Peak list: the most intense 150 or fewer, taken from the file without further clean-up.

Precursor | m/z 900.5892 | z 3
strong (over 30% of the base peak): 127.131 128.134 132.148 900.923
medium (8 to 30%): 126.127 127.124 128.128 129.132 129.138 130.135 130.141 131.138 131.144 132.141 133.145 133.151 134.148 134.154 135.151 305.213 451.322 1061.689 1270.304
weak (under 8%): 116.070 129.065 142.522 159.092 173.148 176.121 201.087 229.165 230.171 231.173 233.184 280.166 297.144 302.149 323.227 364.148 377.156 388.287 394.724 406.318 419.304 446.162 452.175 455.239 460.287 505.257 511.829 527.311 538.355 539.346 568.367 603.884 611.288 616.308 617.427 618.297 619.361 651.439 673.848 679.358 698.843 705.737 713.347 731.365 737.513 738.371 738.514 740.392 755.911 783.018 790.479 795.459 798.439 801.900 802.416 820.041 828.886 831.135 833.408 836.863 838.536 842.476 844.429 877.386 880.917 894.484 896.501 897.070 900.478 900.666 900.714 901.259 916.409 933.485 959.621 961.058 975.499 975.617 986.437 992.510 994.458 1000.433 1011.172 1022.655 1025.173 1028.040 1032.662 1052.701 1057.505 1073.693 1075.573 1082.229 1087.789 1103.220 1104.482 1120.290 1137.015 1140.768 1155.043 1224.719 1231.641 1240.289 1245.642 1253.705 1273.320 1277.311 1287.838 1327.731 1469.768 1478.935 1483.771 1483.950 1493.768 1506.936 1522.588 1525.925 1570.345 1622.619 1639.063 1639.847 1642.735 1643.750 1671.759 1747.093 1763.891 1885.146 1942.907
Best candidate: [+304.2071]-K[+304.2071]LGN[+0.9840]LAK[+304.2071]PTVIISK[+304.2071], strong, 95%
PTMs: a TMTpro tag on the N-terminus, a TMTpro tag on K1, deamidation on N4, a TMTpro tag on K7 and a TMTpro tag on K14
Molecular formula: C100[13C]28H223N21[15N]8O31
Precursor mass error: -0.3 ppm
Intensity explained: 49%
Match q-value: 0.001
From protein: Myelin P2 protein (PMP2, P02689)
Residues: 32-45
Order taken from the database: L2-G3, P8-I11
Assignments:
126.127 → tag reporter
127.124 → tag reporter
127.131 → tag reporter
128.128 → tag reporter
128.134 → tag reporter
129.132 → tag reporter
129.138 → tag reporter
130.135 → tag reporter
130.141 → tag reporter
131.138 → tag reporter
131.144 → tag reporter
132.141 → tag reporter
132.148 → tag reporter
133.145 → tag reporter
133.151 → tag reporter
134.148 → tag reporter
134.154 → tag reporter
135.151 → tag reporter
305.213 → intact tag
451.322 → y1
511.829 → b4++
538.355 → y2
568.367 → b5++
603.884 → b6++
651.439 → y3
737.513 → b1
783.018 → y9++
820.041 → b7++
897.070 → y11++
959.621 → b10-H2O++
1022.655 → b4
1025.173 → b11++
1061.689 → y7
1639.063 → b7

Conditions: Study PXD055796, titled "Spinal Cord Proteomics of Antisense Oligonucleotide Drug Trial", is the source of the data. Origin (species): Homo sapiens. The peptides come from proteins digested with trypsin. Measured on Orbitrap Astral (HCD).